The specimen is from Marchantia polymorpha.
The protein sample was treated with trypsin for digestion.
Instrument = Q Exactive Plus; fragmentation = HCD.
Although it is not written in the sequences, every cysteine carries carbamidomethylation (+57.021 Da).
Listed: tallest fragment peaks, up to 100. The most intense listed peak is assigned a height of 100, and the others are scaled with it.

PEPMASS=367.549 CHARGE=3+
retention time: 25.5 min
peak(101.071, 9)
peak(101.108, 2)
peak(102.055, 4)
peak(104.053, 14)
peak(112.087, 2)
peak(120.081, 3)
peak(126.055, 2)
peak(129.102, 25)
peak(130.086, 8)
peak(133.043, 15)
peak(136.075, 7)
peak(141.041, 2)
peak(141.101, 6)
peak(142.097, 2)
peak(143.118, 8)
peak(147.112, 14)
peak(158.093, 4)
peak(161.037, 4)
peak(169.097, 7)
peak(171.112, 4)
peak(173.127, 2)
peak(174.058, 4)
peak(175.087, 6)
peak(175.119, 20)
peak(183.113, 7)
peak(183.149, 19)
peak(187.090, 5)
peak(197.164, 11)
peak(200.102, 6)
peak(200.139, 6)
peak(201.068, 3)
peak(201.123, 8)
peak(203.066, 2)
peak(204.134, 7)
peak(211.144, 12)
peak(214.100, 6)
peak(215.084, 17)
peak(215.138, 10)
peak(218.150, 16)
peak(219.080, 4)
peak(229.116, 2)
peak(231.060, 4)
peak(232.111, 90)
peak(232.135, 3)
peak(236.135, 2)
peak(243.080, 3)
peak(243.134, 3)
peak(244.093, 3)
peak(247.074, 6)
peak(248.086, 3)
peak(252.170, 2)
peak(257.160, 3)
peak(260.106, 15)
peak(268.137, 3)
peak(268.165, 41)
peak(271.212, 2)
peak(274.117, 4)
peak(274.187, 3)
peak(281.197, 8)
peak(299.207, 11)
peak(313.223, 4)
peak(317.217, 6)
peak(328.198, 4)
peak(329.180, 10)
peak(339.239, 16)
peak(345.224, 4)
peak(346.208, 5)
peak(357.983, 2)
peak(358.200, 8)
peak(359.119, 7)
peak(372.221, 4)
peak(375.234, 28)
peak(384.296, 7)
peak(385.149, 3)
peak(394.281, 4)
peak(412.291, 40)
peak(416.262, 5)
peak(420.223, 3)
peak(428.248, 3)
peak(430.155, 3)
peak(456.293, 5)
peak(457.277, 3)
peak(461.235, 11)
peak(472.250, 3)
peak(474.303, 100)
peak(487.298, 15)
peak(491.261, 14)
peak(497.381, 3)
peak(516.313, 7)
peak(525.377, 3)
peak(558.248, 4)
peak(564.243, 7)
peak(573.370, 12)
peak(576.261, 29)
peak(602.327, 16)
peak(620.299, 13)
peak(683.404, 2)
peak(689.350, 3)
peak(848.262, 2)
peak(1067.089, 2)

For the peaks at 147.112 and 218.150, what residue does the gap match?
The gap is 71.038, which matches alanine (A), residue mass 71.037.

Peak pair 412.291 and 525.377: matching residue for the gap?
A gap of 113.086 fits leucine or isoleucine (L/I), residue mass 113.084.

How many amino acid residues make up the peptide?
A total of 10 residues.

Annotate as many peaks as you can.
ion	m/z
y1	147.112
y2	218.150
y3	346.208
y4	461.235
y5	576.261
y6	689.350
b2	200.139
b3	299.207
b4	412.291
b5	525.377
y1-H2O	129.102
y1-NH3	130.086
y2-NH3	201.123
y3-H2O	328.198
y3-NH3	329.180
y5-H2O	558.248
b2-NH3	183.113
b3-H2O	281.197
b3-H2O^2	141.101
b4-H2O	394.281
a1	101.108
a3	271.212
a4	384.296
a5	497.381
DDQ internal	359.119
DDQA internal	430.155
Q immonium	101.071

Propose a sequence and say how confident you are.
KAVLLDDQAK
P(correct): 99%

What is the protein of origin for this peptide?
Endopeptidase Clp (AXG93_1793s1010, A0A176WHW8), residues 1266 to 1275 (other genes whose proteins hold it: 1).

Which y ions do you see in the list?
y1, y2, y3, y4, y5 and y6.

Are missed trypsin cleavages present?
Missed cleavage count: 1; located after K1.

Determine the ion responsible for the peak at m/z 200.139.
Identity of m/z 200.139: b2 - the first 2 residues (KA), charge 1+.